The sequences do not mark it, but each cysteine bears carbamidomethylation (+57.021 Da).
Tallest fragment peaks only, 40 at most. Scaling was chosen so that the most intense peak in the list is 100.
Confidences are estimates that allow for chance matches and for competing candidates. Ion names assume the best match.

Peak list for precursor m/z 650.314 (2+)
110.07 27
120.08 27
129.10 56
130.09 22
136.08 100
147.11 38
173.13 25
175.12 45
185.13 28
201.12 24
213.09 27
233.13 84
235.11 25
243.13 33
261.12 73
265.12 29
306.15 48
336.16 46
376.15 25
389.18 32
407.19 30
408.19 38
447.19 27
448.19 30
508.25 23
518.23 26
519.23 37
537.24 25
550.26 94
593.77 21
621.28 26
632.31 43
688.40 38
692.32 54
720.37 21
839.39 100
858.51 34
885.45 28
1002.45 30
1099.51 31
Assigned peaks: y1 147.11, y3 407.19, y7 885.45, y10²⁺ 593.77, y1-H2O 129.10, y1-NH3 130.09, y2-NH3 261.12, y3-H2O 389.18, immonium H 110.07
Candidate peptides: {"LGDELDLHEMK": 0.90}
Modified residues: none
Monoisotopic mass: 1298.6177 Da
Matched intensity: 21%
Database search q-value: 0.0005
Stretches of unproven order: G2-E4, L5-H8, E9-M10

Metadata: Conditions of this sample: organism: Synechococcus; treatment: cyanophage infection. The sample was digested using trypsin. MS/MS on Q Exactive, fragmentation by HCD.